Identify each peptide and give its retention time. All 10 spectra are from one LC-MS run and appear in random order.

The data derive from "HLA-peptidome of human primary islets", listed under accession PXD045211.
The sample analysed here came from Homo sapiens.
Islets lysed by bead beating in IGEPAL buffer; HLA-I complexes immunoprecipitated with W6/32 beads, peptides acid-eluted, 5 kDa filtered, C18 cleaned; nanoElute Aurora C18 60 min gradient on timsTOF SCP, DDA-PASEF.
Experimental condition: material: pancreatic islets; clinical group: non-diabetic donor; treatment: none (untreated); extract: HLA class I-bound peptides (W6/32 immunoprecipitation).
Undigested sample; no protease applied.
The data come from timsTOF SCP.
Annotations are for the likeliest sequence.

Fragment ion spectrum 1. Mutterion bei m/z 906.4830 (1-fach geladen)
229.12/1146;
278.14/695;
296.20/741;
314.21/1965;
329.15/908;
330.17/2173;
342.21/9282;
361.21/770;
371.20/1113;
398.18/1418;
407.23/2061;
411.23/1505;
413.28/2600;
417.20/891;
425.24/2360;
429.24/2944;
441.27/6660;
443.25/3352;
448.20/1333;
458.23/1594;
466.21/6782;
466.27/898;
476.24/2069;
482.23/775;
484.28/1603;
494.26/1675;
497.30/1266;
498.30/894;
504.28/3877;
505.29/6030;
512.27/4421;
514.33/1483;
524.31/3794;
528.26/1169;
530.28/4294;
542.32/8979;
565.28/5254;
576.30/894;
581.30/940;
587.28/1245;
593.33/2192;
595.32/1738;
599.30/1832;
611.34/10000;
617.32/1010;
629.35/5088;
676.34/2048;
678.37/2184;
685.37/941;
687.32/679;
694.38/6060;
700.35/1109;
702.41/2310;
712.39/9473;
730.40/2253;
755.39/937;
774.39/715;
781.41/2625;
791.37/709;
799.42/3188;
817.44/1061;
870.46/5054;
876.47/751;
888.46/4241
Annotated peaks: 278.14: y3, 466.21: y5, 565.28: y6, 678.37: y7, 229.12: b2, 342.21: b3, 441.27: b4, 542.32: b5, 629.35: b6, 730.40: b7, 817.44: b8, 448.20: y5-H2O, 524.31: b5-H2O, 611.34: b6-H2O, 712.39: b7-H2O, 799.42: b8-H2O, 314.21: a3, 413.28: a4, 514.33: a5, 702.41: a7, 888.46: p-H2O, 443.25: int EIVT
Suggested sequence: VEIVTSTSA
Certainty: secure, 99%
Competing matches: none
Eluted at 30.6 min

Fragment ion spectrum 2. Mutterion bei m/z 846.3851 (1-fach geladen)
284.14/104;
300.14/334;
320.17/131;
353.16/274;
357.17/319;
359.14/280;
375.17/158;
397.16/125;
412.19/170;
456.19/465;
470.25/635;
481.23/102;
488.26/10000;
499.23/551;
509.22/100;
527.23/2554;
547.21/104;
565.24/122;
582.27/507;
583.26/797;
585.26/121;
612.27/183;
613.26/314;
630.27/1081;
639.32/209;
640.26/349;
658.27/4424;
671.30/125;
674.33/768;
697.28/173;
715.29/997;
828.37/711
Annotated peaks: 320.17: y3, 488.26: y5, 674.33: y6, 359.14: b3, 456.19: b4, 527.23: b5, 658.27: b6, 715.29: b7, 509.22: b5-H2O, 640.26: b6-H2O, 697.28: b7-H2O, 499.23: a5, 630.27: a6, 828.37: p-H2O, 284.14: int WP, 300.14: int PAM, 357.17: int PAMG
Suggested sequence: DGWPAMGI
Certainty: secure, 99%
Competing matches: none
Eluted at 67.3 min

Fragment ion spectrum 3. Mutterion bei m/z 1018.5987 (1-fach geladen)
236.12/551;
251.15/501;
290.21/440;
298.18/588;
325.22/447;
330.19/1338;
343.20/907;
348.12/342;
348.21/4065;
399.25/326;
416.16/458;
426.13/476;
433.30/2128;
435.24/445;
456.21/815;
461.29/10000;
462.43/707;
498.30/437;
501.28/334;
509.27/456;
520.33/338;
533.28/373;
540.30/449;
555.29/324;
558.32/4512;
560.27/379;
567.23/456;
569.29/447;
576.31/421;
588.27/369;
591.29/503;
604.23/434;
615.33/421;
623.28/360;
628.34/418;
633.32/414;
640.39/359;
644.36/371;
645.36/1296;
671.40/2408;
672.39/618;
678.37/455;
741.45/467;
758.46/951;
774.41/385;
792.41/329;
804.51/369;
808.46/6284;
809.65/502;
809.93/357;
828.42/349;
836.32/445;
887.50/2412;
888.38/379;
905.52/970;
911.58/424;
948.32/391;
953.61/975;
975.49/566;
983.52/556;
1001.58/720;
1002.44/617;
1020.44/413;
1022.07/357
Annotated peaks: 671.40: y6, 808.46: y7, 905.52: y8, 348.21: b3, 461.29: b4, 645.36: b6, 758.46: b7, 887.50: b8, 540.30: y5-H2O, 433.30: a4, 1001.58: p-NH3, 251.15: int HL, 298.18: int LPS, 435.24: int HLPS
Suggested sequence: LPHLPSLEI
Certainty: secure, 99%
Competing matches: none
Eluted at 57.5 min

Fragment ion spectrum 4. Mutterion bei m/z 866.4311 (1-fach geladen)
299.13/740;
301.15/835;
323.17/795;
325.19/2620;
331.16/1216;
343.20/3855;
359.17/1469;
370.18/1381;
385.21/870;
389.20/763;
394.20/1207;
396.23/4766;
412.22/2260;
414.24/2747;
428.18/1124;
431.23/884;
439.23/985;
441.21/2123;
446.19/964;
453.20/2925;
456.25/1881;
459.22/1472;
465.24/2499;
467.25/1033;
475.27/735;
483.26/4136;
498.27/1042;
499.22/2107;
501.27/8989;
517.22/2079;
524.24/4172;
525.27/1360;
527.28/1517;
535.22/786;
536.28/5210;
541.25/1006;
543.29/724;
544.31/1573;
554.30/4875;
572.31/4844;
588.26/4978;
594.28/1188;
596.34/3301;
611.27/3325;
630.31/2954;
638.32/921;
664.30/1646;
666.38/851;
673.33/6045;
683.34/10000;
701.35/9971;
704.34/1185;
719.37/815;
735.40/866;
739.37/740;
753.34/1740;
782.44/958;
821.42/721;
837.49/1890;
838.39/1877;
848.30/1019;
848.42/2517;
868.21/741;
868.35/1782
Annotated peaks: 453.20: y4, 524.24: y5, 611.27: y6, 753.34: y8, 343.20: b4, 414.24: b5, 501.27: b6, 572.31: b7, 701.35: b8, 664.30: y7-H2O, 325.19: b4-H2O, 396.23: b5-H2O, 483.26: b6-H2O, 554.30: b7-H2O, 683.34: b8-H2O, 544.31: a7, 848.42: p-H2O, 301.15: int AASA
Suggested sequence: LAASASAEF
Certainty: secure, 99%
Competing matches: none
Eluted at 35.5 min

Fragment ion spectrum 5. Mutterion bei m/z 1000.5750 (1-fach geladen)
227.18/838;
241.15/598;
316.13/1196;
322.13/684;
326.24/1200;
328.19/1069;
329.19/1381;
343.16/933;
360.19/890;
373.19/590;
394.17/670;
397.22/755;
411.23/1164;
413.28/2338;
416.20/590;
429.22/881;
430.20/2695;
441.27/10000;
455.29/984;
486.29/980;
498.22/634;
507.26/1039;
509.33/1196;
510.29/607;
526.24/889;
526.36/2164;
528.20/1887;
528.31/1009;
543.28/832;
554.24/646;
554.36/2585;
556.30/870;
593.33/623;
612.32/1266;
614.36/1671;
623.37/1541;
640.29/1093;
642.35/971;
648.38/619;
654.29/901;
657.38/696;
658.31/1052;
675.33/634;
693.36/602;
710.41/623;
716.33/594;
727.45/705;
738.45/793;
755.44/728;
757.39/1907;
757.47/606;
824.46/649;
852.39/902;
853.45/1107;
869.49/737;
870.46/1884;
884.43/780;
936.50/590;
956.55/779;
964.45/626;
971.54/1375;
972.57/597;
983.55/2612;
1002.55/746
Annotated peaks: 360.19: y3, 675.33: y6, 227.18: b2, 326.24: b3, 441.27: b4, 554.36: b5, 755.44: b7, 869.49: b8, 429.22: y4-H2O, 430.20: y4-NH3, 543.28: y5-NH3, 658.31: y6-NH3, 757.39: y7-NH3, 870.46: y8-NH3, 623.37: b6-H2O, 413.28: a4, 526.36: a5, 983.55: p-NH3, 316.13: int SNN, 328.19: int LVD
Suggested sequence: ILVDISNNL
Certainty: probable, 95%
Competing matches: VLDLSLNNI [outside chance, 5%]
More than one peptide fits the precursor and some of the fragments.
Eluted at 56.8 min

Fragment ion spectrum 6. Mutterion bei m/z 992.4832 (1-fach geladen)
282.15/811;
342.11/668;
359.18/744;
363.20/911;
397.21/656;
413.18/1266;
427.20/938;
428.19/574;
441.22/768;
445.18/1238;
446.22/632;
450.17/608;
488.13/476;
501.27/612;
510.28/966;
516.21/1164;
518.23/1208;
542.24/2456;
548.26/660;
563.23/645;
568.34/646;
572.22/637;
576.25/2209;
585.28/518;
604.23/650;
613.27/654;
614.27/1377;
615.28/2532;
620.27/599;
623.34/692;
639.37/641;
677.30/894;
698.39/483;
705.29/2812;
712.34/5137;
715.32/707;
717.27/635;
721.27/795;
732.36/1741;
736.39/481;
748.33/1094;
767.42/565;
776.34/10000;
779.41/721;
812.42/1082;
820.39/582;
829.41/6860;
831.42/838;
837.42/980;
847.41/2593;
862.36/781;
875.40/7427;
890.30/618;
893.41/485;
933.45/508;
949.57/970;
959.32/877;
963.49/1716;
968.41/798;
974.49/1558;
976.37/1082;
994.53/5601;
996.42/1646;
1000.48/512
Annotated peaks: 732.36: y7, 829.41: y8, 576.25: b5, 705.29: b6, 776.34: b7, 875.40: b8, 427.20: b4-H2O, 548.26: a5, 677.30: a6, 748.33: a7, 847.41: a8, 413.18: int PPSM, 445.18: int PSME, 516.21: int PSMEA, 542.24: int PPSME, 613.27: int PPSMEA, 615.28: int PSMEAV
Suggested sequence: YPPSMEAVV
Certainty: secure, 99%
Competing matches: none
Eluted at 46.9 min

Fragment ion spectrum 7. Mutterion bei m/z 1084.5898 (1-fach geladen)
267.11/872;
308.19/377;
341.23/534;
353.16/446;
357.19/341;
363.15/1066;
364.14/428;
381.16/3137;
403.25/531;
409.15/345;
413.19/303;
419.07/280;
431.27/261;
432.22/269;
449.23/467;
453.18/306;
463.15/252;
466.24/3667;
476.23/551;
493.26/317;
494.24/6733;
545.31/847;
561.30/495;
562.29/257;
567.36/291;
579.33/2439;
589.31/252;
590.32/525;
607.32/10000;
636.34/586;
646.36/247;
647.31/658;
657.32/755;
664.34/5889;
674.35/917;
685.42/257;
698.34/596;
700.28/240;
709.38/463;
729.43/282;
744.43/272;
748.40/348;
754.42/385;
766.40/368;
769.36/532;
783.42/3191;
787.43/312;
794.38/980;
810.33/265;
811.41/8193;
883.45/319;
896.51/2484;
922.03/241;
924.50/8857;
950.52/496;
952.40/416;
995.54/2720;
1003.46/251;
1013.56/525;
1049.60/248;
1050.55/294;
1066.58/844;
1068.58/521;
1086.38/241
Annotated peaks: 267.11: b2, 381.16: b3, 494.24: b4, 607.32: b5, 664.34: b6, 811.41: b7, 924.50: b8, 995.54: b9, 589.31: b5-H2O, 647.31: b6-NH3, 794.38: b7-NH3, 353.16: a3, 466.24: a4, 579.33: a5, 783.42: a7, 896.51: a8, 1066.58: p-H2O, 431.27: int ILGF
Suggested sequence: HENILGFIAA
Certainty: secure, 99%
Competing matches: none
Eluted at 57.4 min

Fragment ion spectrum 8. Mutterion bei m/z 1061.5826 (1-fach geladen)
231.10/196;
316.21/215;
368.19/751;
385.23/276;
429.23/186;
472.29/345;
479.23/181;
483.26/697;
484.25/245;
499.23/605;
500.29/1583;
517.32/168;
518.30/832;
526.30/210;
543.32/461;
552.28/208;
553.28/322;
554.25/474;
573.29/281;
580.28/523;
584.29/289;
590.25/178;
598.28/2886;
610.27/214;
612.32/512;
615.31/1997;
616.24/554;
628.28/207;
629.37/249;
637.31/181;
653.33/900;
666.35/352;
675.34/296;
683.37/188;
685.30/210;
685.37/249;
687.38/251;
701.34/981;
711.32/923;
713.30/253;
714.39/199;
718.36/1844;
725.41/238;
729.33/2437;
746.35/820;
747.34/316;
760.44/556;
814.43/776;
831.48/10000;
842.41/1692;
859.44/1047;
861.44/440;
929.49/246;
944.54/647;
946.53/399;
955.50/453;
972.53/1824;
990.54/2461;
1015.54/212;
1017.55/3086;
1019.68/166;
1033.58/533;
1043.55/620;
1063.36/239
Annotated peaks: 831.48: y7, 231.10: b2, 500.29: b4, 615.31: b5, 746.35: b6, 859.44: b7, 972.53: b8, 814.43: y7-NH3, 483.26: b4-NH3, 598.28: b5-NH3, 729.33: b6-NH3, 842.41: b7-NH3, 955.50: b8-NH3, 472.29: a4, 718.36: a6, 944.54: a8, 1043.55: p-H2O, 385.23: int IRD, 747.34: b6 13C
Suggested sequence: TEIRDMLLA
Certainty: secure, 99%
Competing matches: none
Eluted at 47.7 min

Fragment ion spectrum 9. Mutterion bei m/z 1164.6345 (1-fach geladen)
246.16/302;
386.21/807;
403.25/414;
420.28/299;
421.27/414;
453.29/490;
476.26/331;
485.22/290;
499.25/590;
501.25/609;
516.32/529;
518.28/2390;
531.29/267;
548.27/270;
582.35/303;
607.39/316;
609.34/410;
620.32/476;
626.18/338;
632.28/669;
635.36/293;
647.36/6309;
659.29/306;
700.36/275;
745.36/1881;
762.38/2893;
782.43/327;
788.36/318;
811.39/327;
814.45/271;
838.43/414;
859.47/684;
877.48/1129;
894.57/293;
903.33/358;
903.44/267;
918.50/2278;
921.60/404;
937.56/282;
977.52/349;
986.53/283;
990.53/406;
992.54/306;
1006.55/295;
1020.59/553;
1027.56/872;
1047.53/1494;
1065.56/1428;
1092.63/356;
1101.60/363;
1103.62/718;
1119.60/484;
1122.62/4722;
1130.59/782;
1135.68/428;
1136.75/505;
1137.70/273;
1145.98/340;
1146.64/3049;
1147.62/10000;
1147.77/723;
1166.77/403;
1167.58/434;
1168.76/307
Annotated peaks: 516.32: y4, 647.36: y5, 403.25: b3, 518.28: b4, 918.50: b7, 501.25: b4-NH3, 632.28: b5-NH3
Suggested sequence: FVRDMIREV
Certainty: secure, 98%
Competing matches: none
Eluted at 33.9 min

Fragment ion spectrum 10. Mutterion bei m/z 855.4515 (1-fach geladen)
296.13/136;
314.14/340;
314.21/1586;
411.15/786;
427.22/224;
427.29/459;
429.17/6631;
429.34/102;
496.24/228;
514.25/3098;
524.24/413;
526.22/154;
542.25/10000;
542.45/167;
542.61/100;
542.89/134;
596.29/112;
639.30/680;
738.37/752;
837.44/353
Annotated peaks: 314.21: y3, 427.29: y4, 314.14: b3, 429.17: b4, 542.25: b5, 639.30: b6, 738.37: b7, 411.15: b4-H2O, 524.24: b5-H2O, 514.25: a5, 837.44: p-H2O, 427.22: int PTDI
Suggested sequence: DPTDIPVV
Certainty: secure, 99%
Competing matches: none
Eluted at 51.8 min